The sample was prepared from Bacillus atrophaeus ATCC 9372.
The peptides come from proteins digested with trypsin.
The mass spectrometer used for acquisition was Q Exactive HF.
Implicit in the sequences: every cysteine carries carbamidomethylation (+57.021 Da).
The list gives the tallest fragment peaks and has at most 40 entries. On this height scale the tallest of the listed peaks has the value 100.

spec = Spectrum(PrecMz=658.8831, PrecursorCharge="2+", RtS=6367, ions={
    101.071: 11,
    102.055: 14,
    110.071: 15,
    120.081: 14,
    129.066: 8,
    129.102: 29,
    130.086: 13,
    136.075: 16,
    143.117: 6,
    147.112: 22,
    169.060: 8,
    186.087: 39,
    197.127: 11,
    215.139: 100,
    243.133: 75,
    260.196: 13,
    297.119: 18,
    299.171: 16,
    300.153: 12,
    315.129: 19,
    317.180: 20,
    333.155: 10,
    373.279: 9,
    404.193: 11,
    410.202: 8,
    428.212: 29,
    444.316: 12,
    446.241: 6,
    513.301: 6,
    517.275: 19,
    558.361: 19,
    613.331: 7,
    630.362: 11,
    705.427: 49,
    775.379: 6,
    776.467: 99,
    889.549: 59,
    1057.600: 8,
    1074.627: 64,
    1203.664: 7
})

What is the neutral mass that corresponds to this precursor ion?
1315.752 Da; that is (m/z − 1.00728) times 2.

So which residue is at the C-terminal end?
Lysine (K)

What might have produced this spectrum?
1) LEGQIAFNALLK (99%)

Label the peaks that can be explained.
147.112 [y1], 260.196 [y2], 373.279 [y3], 444.316 [y4], 558.361 [y5], 705.427 [y6], 776.467 [y7], 889.549 [y8], 1074.627 [y10], 1203.664 [y11], 243.133 [b2], 300.153 [b3], 428.212 [b4], 129.102 [y1-H2O], 130.086 [y1-NH3], 1057.600 [y10-NH3], 410.202 [b4-H2O], 215.139 [a2], 186.087 [GQ internal], 297.119 [EGQ-H2O internal], 299.171 [GQI internal], 315.129 [EGQ internal], 333.155 [AFN internal], 404.193 [AFNA internal], 446.241 [IAFN internal], 101.071 [imm. Q], 102.055 [imm. E], 120.081 [imm. F]

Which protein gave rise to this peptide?
Cytochrome P450 of bacillaene metabolism (BATR1942_06420, A0ABN3ZBQ5), residues 360 to 371.

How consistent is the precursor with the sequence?
Taking 658.8823 as the calculated m/z, the error equals +1.3 ppm.

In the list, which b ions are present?
b2, b3 and b4.